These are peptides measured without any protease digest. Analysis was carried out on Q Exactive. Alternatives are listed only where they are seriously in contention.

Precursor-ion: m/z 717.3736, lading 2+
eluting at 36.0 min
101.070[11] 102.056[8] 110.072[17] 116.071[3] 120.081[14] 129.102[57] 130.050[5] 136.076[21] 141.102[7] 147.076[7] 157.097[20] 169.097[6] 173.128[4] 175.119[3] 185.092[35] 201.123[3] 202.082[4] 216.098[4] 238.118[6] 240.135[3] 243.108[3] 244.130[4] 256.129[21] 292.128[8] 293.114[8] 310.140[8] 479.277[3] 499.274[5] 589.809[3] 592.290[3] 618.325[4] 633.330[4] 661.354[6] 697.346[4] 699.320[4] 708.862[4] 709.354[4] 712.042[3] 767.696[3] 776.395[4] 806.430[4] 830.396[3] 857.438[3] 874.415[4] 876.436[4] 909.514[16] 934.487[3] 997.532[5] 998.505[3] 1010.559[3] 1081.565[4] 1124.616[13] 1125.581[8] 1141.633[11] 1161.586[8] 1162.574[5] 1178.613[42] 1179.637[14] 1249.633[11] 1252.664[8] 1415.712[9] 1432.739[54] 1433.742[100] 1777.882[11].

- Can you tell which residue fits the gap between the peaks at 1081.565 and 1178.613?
  The gap equals 97.048 and corresponds to proline (P), which has a residue mass of 97.053.

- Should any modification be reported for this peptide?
  Modifications to report: none.

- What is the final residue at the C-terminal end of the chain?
  Tyrosine (Y).

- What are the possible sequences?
  #1 SPAPSTRVITNQY	almost certain

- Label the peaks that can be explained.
  - precursor, 1433.742
- y10, 1178.613
- b2, 185.092
- b3, 256.129
- imm(Y), 136.076
- a2, 157.097
- b9, 909.514
- b11, 1124.616
- imm(Q), 101.070
- y10-NH3, 1161.586
- y2, 310.140
- b12, 1252.664
- y2-H2O, 292.128
- y2-NH3, 293.114
- b3-H2O, 238.118
- precursor-NH3²⁺, 708.862
- y9, 1081.565
- b12-NH3²⁺, 618.325
- b10, 1010.559
- y10²⁺, 589.809